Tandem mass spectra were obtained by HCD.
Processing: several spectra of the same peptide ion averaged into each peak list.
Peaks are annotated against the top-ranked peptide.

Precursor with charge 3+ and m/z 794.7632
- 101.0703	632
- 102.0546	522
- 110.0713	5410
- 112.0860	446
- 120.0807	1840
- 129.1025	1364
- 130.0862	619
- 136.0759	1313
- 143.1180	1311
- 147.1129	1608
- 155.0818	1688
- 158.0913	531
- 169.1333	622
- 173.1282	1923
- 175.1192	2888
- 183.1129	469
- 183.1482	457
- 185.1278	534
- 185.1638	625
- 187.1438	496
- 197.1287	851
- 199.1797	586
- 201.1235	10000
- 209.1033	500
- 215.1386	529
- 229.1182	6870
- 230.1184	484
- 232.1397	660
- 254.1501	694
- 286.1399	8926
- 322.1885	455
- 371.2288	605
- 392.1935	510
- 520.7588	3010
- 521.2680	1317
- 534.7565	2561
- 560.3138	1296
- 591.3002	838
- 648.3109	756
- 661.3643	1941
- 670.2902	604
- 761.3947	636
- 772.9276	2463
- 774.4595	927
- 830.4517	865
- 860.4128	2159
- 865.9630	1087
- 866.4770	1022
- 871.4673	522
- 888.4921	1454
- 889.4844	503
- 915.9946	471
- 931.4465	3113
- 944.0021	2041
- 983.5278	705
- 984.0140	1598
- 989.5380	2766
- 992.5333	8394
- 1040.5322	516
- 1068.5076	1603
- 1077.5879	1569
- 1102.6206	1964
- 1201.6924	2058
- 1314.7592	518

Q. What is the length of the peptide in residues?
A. The peptide has 23 residues.

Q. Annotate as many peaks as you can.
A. 175.1192 [y1 +R], 232.1397 [y2 +G], 560.3138 [y5 +SQI], 661.3643 [y6 +T], 888.4921 [y8 +NL], 989.5380 [y9 +T], 1102.6206 [y10 +L], 1201.6924 [y11 +V], 830.4517 [y15^2+], 865.9630 [y16^2+ +A], 944.0021 [y18^2+ +GV], 992.5333 [y19^2+ +P], 1077.5879 [y21^2+ +GL], 229.1182 [b2 +DI], 286.1399 [b3 +G], 860.4128 [b9], 931.4465 [b10 +A], 1068.5076 [b11 +H], 534.7565 [b11^2+], 591.3002 [b12^2+ +I], 158.0913 [y1-17], 871.4673 [y8-17], 983.5278 [y19-18^2+], 984.0140 [y19-17^2+], 201.1235 [a2], 155.0818 [int PG], 187.1438 [int LT-28], 197.1287 [int LT-18], 209.1033 [int AH], 215.1386 [int LT], 254.1501 [int PGV], 322.1885 [int AHI], 101.0703 [imm(Q)], 110.0713 [imm(H)], 112.0860 [imm(R-17)], 230.1184 [b2 13C], 866.4770 [y16^2+ 13C], 889.4844 [y8 13C]

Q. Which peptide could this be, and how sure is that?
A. DIGLPGVADAHIVLTNLTSQIGR, carrying a sodium ion in place of a proton (+21.982 Da) at an undetermined site
Confidence: 99%

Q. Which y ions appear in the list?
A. y1, y2, y5, y6, y8, y9, y10, y11, y15, y16, y18, y19 and y21.

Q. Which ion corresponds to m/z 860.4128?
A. For m/z 860.4128, the assignment is b9: the first 9 residues (DIGLPGVAD), charge 1+.

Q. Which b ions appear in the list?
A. b2, b3, b9, b10, b11 and b12.

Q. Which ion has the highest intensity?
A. Identity of m/z 201.1235: a2 - the first 2 residues (DI), charge 1+, minus CO.